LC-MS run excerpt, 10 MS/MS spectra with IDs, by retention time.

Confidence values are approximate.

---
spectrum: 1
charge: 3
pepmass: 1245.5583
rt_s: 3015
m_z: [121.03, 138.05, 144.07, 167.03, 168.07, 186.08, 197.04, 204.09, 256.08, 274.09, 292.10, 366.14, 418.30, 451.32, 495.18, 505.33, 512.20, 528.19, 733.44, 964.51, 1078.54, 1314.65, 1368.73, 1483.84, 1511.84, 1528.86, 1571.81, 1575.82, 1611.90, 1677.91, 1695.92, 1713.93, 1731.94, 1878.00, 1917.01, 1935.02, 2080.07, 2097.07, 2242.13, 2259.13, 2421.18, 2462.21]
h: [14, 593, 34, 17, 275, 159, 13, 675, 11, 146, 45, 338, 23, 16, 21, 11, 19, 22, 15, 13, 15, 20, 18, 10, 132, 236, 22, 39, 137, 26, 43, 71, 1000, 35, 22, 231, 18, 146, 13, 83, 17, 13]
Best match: [TMTpro]-LSVEC[Carbamidomethyl]ANK[TMTpro], glycosylated (about 2206 Da of glycan, composition uncertain) - highly likely, 90%
Neutral mass: 3733.653 Da
Assignments:
ox HexNAc fragment: 138.05
ox HexNAc fragment: 144.07
ox HexNAc-2H2O: 168.07
ox HexNAc-H2O: 186.08
ox HexNAc: 204.09
ox NeuAc-H2O: 274.09
ox NeuAc: 292.10
ox HexHexNAc: 366.14
b1: 418.30
y1: 451.32
b2: 505.33
ox HexHexNAcFuc: 512.20
ox Hex2HexNAc: 528.19
b4: 733.44
b6: 964.51
b7: 1078.54
Y0: 1528.86
Y1: 1731.94
Y1+Fuc: 1878.00
Y2: 1935.02
Y3: 2097.07
Y4: 2259.13
Y5: 2421.18

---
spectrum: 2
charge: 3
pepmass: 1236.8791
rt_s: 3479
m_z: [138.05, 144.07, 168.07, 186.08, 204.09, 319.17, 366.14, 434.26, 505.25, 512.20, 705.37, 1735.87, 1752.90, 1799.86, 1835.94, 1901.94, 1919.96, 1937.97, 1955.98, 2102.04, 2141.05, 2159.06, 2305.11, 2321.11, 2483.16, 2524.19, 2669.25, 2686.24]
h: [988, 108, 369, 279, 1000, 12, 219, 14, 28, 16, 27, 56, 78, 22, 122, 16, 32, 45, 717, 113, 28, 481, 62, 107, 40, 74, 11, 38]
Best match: [TMTpro]-ETWNNVTVWGSR, glycosylated (about 1956 Da of glycan, composition uncertain) - highly likely, 90%
Neutral mass: 3707.615 Da
Assignments:
ox HexNAc fragment: 138.05
ox HexNAc fragment: 144.07
ox HexNAc-2H2O: 168.07
ox HexNAc-H2O: 186.08
ox HexNAc: 204.09
y3: 319.17
ox HexHexNAc: 366.14
b1: 434.26
y4: 505.25
ox HexHexNAcFuc: 512.20
y6: 705.37
Y0: 1752.90
Y1: 1955.98
Y1+Fuc: 2102.04
Y2: 2159.06
Y2+Fuc: 2305.11
Y3: 2321.11
Y4: 2483.16

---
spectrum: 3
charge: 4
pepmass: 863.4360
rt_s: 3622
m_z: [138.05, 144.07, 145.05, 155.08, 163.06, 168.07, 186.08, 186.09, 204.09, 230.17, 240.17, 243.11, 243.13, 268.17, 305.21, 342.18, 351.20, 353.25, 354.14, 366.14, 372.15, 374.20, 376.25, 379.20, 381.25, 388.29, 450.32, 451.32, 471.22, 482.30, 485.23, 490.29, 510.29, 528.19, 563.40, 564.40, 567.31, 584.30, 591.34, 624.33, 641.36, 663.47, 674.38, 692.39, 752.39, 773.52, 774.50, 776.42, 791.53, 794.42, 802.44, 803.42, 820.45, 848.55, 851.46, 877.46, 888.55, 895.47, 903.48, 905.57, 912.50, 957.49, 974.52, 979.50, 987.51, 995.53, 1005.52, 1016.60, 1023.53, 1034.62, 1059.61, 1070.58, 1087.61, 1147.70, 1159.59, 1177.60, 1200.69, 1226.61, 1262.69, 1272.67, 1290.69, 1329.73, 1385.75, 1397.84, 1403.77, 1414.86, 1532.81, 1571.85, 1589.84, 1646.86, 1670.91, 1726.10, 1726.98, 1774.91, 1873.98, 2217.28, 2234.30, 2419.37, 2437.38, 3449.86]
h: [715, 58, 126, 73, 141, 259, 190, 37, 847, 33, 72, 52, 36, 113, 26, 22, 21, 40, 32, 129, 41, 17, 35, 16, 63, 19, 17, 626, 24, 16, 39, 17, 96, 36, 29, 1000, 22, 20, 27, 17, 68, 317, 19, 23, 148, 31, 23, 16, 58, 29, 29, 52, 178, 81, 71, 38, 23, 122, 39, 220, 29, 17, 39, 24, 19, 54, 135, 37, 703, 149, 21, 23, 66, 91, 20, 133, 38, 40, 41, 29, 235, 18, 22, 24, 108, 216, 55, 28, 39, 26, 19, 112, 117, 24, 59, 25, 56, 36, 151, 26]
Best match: [TMTpro]-AN[Glycan:HexNAc2Hex5]TTQPGIIEGGQVLK[TMTpro] - highly likely, 90%
Calculated mass: 3449.7156 Da; Share of listed intensity explained: 66%; Cleavages seen: 14 of 15; Neutral mass: 3449.715 Da
Assignments:
ox HexNAc fragment: 138.05
ox HexNAc fragment: 144.07
internal PG: 155.08
ox HexNAc-2H2O: 168.07
ox HexNAc-H2O: 186.08
internal GQ: 186.09
ox HexNAc: 204.09
internal GGQ: 243.11
internal IE: 243.13
internal PGI: 268.17
intact tag: 305.21
internal GGQV: 342.18
ox HexHexNAc: 366.14
internal EGGQ: 372.15
b1: 376.25
internal PGII: 381.25
y1: 451.32
b2: 490.29
internal PGIIE: 510.29
ox Hex2HexNAc: 528.19
y2: 564.40
internal PGIIEG: 567.31
b3: 591.34
y3: 663.47
b4-18: 674.38
b4: 692.39
y4-18: 773.52
y4-17: 774.50
y4: 791.53
b5-18: 802.44
b5-17: 803.42
b5: 820.45
y5: 848.55
y6-17: 888.55
y6: 905.57
b7-17: 957.49
b7: 974.52
y7-18: 1016.60
y7: 1034.62
a8: 1059.61
b8-17: 1070.58
b8: 1087.61
y8: 1147.70
b9: 1200.69
b10: 1329.73
y11-17: 1397.84
y11: 1414.86
b14: 1670.91
Y0: 2234.30
Y1: 2437.38

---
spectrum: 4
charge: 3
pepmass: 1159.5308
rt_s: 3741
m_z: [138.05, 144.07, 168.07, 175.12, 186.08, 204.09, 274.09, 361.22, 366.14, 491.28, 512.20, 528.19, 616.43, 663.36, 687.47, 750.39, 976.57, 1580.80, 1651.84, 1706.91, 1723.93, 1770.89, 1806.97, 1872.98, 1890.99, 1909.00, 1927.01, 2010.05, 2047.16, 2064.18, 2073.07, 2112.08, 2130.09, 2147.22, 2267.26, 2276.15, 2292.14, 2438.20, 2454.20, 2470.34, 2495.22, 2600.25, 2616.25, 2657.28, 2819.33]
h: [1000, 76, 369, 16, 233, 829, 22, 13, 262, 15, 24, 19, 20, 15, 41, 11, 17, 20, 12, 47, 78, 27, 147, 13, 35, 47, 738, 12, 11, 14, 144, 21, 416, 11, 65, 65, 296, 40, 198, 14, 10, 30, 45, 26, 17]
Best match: [TMTpro]-GETASLLC[Carbamidomethyl]NISVR carrying about 1753 Da of N-glycan of unsettled composition - highly likely, 90%
Neutral mass: 3475.571 Da
Assignments:
ox HexNAc fragment: 138.05
ox HexNAc fragment: 144.07
ox HexNAc-2H2O: 168.07
y1: 175.12
ox HexNAc-H2O: 186.08
ox HexNAc: 204.09
y3: 361.22
ox HexHexNAc: 366.14
b2: 491.28
ox HexHexNAcFuc: 512.20
ox Hex2HexNAc: 528.19
b4: 663.36
b5: 750.39
b7: 976.57
Y0: 1723.93
Y1: 1927.01
Y1+Fuc: 2073.07
Y2: 2130.09
Y2+Fuc: 2276.15
Y3: 2292.14
Y4: 2454.20
Y5: 2616.25

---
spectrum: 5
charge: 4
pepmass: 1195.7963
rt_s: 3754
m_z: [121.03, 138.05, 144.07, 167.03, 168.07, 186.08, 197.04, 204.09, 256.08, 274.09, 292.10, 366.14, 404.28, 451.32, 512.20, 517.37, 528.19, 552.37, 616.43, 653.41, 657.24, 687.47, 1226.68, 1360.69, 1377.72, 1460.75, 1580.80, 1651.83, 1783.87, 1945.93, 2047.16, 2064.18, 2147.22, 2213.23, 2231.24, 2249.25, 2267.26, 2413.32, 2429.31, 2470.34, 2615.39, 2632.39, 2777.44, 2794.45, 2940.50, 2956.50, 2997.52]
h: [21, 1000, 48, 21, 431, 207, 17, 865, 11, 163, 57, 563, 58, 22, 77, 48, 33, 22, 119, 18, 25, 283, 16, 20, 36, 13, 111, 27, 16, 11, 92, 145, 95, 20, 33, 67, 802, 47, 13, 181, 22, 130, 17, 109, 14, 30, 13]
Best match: [TMTpro]-VLVAPPSEEAN[Glycan:HexNAc5Hex6Fuc1NeuAc2]TTK[TMTpro] - highly likely, 90%
Calculated mass: 4779.1385 Da; Share of listed intensity explained: 89%; Cleavages seen: 7 of 13; Neutral mass: 4779.156 Da
Assignments:
ox HexNAc fragment: 138.05
ox HexNAc fragment: 144.07
ox HexNAc-2H2O: 168.07
ox HexNAc-H2O: 186.08
ox HexNAc: 204.09
ox NeuAc-H2O: 274.09
ox NeuAc: 292.10
ox HexHexNAc: 366.14
b1: 404.28
y1: 451.32
ox HexHexNAcFuc: 512.20
b2: 517.37
ox Hex2HexNAc: 528.19
y2: 552.37
b3: 616.43
y3: 653.41
ox HexHexNAcNeuAc: 657.24
b4: 687.47
y10-17: 1360.69
y10: 1377.72
Y0: 2064.18
Y1: 2267.26
Y1+Fuc: 2413.32
Y2: 2470.34
Y3: 2632.39
Y4: 2794.45
Y5: 2956.50

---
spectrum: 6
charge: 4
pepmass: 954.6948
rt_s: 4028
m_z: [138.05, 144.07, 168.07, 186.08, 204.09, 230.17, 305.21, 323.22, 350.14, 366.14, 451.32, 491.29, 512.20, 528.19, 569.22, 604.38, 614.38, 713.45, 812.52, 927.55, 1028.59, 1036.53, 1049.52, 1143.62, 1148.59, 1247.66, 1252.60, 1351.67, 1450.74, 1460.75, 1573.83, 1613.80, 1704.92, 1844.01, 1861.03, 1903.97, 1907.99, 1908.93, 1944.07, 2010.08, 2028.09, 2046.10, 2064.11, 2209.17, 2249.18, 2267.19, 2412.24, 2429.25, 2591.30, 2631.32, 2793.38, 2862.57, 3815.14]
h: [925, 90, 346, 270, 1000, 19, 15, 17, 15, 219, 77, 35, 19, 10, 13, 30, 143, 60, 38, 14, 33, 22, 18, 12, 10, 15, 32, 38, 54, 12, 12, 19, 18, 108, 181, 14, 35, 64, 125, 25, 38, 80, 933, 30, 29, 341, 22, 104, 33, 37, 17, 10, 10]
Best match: [TMTpro]-WINDTDVVYK[TMTpro] carrying about 1955 Da of N-glycan of unsettled composition - highly likely, 90%
Neutral mass: 3814.750 Da
Assignments:
ox HexNAc fragment: 138.05
ox HexNAc fragment: 144.07
ox HexNAc-2H2O: 168.07
ox HexNAc-H2O: 186.08
ox HexNAc: 204.09
intact tag: 305.21
ox HexHexNAc: 366.14
y1: 451.32
b1: 491.29
ox Hex2HexNAc: 528.19
b2: 604.38
y2: 614.38
y3: 713.45
y4: 812.52
y5: 927.55
y6: 1028.59
b6: 1049.52
y7: 1143.62
b7: 1148.59
b8: 1247.66
Y0: 1861.03
Y1: 2064.11
Y2: 2267.19
Y3: 2429.25
Y4: 2591.30

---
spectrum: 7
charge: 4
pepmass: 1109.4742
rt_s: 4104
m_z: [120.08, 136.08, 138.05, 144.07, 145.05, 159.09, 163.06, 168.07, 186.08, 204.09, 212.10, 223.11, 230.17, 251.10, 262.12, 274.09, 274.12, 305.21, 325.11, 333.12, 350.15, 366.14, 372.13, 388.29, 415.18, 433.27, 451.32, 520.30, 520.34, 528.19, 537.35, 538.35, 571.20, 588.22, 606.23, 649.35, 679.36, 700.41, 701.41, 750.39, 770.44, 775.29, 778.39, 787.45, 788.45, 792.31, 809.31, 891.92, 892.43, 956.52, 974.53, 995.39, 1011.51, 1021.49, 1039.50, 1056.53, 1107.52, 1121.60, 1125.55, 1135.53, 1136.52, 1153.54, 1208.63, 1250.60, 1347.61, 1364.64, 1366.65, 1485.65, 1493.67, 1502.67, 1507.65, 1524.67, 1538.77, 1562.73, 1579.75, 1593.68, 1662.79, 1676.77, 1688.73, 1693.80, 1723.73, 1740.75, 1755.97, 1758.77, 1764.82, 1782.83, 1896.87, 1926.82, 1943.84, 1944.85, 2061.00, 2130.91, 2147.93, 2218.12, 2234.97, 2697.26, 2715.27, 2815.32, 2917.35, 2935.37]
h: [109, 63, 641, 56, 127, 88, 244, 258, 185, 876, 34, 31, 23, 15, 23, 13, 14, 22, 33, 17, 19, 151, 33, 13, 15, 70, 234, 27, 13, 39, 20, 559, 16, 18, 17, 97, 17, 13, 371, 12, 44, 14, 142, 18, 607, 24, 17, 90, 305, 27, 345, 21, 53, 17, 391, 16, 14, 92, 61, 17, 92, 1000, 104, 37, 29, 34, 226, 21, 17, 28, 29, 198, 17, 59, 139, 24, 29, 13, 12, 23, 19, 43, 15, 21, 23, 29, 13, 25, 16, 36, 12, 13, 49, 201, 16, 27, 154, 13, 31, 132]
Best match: [TMTpro]-QSEENFNPN[Glycan:HexNAc2Hex8]C[Carbamidomethyl]SFWSYSK[TMTpro] - highly likely, 90%
Calculated mass: 4433.8647 Da; Share of listed intensity explained: 84%; Cleavages seen: 16 of 16; Neutral mass: 4433.868 Da
Assignments:
imm. F: 120.08
imm. Y: 136.08
ox HexNAc fragment: 138.05
ox HexNAc fragment: 144.07
imm. W: 159.09
ox HexNAc-2H2O: 168.07
ox HexNAc-H2O: 186.08
ox HexNAc: 204.09
internal NP: 212.10
internal SY-28: 223.11
internal SY: 251.10
internal NF: 262.12
internal WS: 274.12
intact tag: 305.21
ox HexHexNAc: 366.14
internal PNC[Carbamidomethyl]: 372.13
b1: 433.27
y1: 451.32
b2: 520.30
y2-18: 520.34
ox Hex2HexNAc: 528.19
y2: 538.35
internal PNC[Carbamidomethyl]SF: 606.23
b3: 649.35
y3: 701.41
a4: 750.39
y4-18: 770.44
b4: 778.39
y4: 788.45
internal PNC[Carbamidomethyl]SFW: 792.31
b5: 892.43
y5-18: 956.52
y5: 974.53
a6: 1011.51
b6-18: 1021.49
b6: 1039.50
y6: 1121.60
a7: 1125.55
b7-18: 1135.53
b7-17: 1136.52
b7: 1153.54
y7: 1208.63
b8: 1250.60
b9-17: 1347.61
b9: 1364.64
Y0^2: 1366.65
b10-17: 1507.65
b10: 1524.67
y10-17: 1562.73
y10: 1579.75
b11-18: 1593.68
y11-17: 1676.77
y11: 1693.80
b12-18: 1740.75
b12: 1758.77
b13: 1944.85
Y1: 2935.37

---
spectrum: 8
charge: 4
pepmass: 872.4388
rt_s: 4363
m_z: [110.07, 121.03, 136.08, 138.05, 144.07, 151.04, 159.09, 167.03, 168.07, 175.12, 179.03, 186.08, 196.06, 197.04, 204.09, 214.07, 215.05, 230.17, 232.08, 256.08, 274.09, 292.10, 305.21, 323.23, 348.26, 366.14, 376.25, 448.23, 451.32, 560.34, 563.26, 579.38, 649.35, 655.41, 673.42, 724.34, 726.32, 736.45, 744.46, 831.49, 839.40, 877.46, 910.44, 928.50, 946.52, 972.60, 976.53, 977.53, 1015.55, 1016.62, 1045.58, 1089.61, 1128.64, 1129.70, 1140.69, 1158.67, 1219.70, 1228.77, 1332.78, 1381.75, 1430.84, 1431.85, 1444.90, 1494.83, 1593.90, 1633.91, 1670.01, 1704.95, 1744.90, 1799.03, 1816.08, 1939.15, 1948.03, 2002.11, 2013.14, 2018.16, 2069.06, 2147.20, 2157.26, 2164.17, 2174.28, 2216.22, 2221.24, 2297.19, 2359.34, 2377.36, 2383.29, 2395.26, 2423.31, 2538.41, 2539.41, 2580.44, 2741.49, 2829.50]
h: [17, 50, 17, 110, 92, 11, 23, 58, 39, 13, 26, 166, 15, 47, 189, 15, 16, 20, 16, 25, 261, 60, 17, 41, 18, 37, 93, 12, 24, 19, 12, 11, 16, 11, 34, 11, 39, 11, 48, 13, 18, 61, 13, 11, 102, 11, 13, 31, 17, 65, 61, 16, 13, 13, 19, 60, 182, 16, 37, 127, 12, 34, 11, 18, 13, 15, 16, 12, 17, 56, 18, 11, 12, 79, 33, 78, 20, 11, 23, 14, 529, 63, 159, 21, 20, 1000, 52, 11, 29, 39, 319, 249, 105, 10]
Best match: [TMTpro]-APSIASDVLPGAK[TMTpro]PSR with O-linked sugar of composition HexNAc2Hex2NeuAc2 (+1312.455 Da) (unlocalised) - highly likely, 90%
Neutral mass: 3485.726 Da
Assignments:
ox HexNAc fragment: 138.05
ox HexNAc fragment: 144.07
ox HexNAc-2H2O: 168.07
y1: 175.12
ox HexNAc-H2O: 186.08
ox HexNAc: 204.09
ox NeuAc-H2O: 274.09
ox NeuAc: 292.10
intact tag: 305.21
a1: 348.26
ox HexHexNAc: 366.14
b1: 376.25
b3: 560.34
b4-18: 655.41
b4: 673.42
b5: 744.46
b6: 831.49
b7-18: 928.50
b7: 946.52
y7: 1016.62
b8: 1045.58
y8: 1129.70
b9: 1158.67
y9: 1228.77
y15: 1799.03
b13: 1816.08
Y0: 2174.28
Y1: 2377.36

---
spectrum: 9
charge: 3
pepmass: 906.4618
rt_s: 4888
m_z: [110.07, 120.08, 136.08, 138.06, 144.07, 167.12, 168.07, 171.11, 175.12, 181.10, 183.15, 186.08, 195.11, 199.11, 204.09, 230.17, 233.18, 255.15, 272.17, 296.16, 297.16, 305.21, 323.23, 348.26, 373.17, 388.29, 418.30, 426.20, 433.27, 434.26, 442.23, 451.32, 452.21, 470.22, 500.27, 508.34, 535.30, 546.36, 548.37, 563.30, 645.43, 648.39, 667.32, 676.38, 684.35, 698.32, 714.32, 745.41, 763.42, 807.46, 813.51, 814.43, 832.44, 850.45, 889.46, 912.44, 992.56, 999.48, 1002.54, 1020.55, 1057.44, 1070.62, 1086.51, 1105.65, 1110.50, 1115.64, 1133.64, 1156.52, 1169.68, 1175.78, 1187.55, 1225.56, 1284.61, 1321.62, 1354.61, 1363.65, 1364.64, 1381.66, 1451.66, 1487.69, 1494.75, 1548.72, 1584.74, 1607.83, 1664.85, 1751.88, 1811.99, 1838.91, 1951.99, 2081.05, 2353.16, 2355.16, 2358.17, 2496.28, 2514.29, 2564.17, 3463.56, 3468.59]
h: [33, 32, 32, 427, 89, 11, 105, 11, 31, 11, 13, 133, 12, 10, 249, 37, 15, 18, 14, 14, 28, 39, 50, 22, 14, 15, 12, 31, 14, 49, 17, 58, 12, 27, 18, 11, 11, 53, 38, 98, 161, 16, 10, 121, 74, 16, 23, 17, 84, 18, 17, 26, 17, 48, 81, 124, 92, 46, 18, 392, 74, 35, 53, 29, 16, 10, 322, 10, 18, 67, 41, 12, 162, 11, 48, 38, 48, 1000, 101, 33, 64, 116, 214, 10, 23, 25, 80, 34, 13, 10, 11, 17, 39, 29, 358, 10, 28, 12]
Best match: [TMTpro]-EELSSGLLPPTSSPMPSPMPR plus O-linked sugar of composition HexNAc1 (+203.079 Da), site not determined - highly likely, 90%
Neutral mass: 2716.364 Da
Assignments:
ox HexNAc fragment: 138.06
ox HexNAc fragment: 144.07
internal PP-28: 167.12
ox HexNAc-2H2O: 168.07
internal GL: 171.11
y1: 175.12
internal PT-18: 181.10
ox HexNAc-H2O: 186.08
internal PP: 195.11
internal PT: 199.11
ox HexNAc: 204.09
y2-17: 255.15
y2: 272.17
internal PPT: 296.16
intact tag: 305.21
internal PTSS: 373.17
b1: 434.26
internal PPTSS: 470.22
y4: 500.27
a2: 535.30
b2: 563.30
a3: 648.39
y6-17: 667.32
b3: 676.38
y6: 684.35
b4-18: 745.41
b4: 763.42
b5-18: 832.44
b5: 850.45
b6-18: 889.46
y8: 912.44
a7: 992.56
y9: 999.48
b7-18: 1002.54
b7: 1020.55
y10: 1086.51
a8: 1105.65
b8-18: 1115.64
b8: 1133.64
y11: 1187.55
y12: 1284.61
y13-18: 1363.65
y13-17: 1364.64
y13: 1381.66
y14: 1494.75
y15: 1607.83
y16: 1664.85
y17: 1751.88
y18: 1838.91
y19: 1951.99
y20: 2081.05
Y0: 2514.29

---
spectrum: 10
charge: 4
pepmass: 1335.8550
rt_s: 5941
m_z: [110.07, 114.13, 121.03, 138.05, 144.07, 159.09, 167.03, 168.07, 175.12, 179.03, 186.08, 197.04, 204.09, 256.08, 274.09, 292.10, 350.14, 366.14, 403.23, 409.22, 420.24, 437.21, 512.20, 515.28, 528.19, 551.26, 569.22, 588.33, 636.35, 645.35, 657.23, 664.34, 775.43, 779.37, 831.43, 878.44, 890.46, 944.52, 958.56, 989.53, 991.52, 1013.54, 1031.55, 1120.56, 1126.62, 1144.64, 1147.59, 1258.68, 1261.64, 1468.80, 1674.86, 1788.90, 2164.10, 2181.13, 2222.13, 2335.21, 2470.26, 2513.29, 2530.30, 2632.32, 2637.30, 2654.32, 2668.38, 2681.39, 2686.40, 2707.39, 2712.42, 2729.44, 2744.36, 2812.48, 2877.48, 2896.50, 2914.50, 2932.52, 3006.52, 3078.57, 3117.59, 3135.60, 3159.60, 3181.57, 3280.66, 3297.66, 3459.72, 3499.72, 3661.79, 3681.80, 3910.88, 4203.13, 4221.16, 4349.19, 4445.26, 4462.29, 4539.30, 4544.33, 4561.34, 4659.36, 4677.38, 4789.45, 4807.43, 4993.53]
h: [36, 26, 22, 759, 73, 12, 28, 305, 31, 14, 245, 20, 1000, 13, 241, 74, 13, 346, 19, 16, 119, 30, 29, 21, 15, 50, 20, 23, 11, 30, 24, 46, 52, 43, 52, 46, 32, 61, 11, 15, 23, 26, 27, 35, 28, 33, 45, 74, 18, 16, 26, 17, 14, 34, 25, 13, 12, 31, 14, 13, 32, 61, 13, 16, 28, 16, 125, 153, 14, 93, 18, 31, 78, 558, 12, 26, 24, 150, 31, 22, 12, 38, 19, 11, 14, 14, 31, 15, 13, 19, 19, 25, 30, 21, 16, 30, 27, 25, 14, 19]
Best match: [TMTpro]-DPAGWLSINPINGTVDTTAVLDR with an N-glycan of about 2611 Da, composition not settled - highly likely, 90%
Neutral mass: 5339.391 Da
Assignments:
ox HexNAc fragment: 138.05
ox HexNAc fragment: 144.07
imm. W: 159.09
ox HexNAc-2H2O: 168.07
y1: 175.12
ox HexNAc-H2O: 186.08
ox HexNAc: 204.09
ox NeuAc-H2O: 274.09
ox NeuAc: 292.10
ox HexHexNAc: 366.14
y3: 403.23
b1: 420.24
ox Hex2HexNAc: 528.19
b3: 588.33
b4: 645.35
ox HexHexNAcNeuAc: 657.23
y7: 775.43
b5: 831.43
y8: 890.46
b6: 944.52
y9: 989.53
b7-18: 1013.54
b7: 1031.55
b8-18: 1126.62
b8: 1144.64
y11: 1147.59
b9: 1258.68
y12: 1261.64
b11: 1468.80
Y0: 2729.44
Y1: 2932.52
Y2: 3135.60
Y3: 3297.66
Y4: 3459.72

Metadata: Sample from Rattus norvegicus. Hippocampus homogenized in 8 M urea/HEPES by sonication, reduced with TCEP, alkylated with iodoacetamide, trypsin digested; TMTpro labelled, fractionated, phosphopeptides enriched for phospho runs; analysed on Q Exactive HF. Experimental condition: material: hippocampus; time: young adult (8 weeks old at start); tmt mix: ethanol gavage and water gavage rats; fraction: 24. The digest was prepared with trypsin. MS/MS acquired on Q Exactive HF.